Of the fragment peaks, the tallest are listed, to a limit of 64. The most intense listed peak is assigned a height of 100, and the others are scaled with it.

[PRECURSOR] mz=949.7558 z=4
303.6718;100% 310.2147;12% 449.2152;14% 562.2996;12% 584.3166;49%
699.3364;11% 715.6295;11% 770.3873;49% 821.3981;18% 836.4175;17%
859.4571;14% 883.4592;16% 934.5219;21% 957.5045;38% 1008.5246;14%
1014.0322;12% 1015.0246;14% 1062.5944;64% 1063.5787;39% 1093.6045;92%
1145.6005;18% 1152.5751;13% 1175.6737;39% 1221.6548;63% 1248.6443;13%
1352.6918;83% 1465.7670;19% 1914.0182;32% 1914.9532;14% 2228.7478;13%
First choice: LLTVDLHAAQIQGFFDIPVDHLMGAPLIADYFVR
Assignment confidence: 90%
Other candidates: none close
Mods: none
Molecular formula: C178H271N43O47S
Cleavages seen: 14 of 33
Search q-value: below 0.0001
Source protein: Ribose-phosphate pyrophosphokinase 1 (prs1, Q8DWM2)
Protein positions: 126-159
Protein's organism: Streptococcus mutans
Observed mass: 3794.994 Da
Residues whose order the peaks leave open: L1-A9, Q12-D16, P18-V19, D20-H21, G24-A25, P26-L27, Y31-R34
Ion assignments: 584.3166 [y4] | 699.3364 [y5] | 770.3873 [y6] | 883.4592 [y7] | 1093.6045 [y9] | 1221.6548 [y11] | 1352.6918 [y12] | 1465.7670 [y13] | 859.4571 [y15^2] | 1914.0182 [y17] | 957.5045 [y17^2] | 1014.0322 [y18^2] | 934.5219 [b9] | 1062.5944 [b10] | 1175.6737 [b11] | 310.2147 [b3-18] | 449.2152 [PVDH internal] | 562.2996 [PVDHL internal]

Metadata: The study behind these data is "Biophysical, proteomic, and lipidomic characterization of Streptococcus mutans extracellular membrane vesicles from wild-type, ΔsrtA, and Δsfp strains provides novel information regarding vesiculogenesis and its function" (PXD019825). Sampled organism(s): Streptococcus mutans serotype C. Sample details: material: cytoplasmic membrane; medium: Terleckyj defined medium; genotype: wild type. The proteins underwent trypsin digestion. Instrument of acquisition: Q Exactive HF.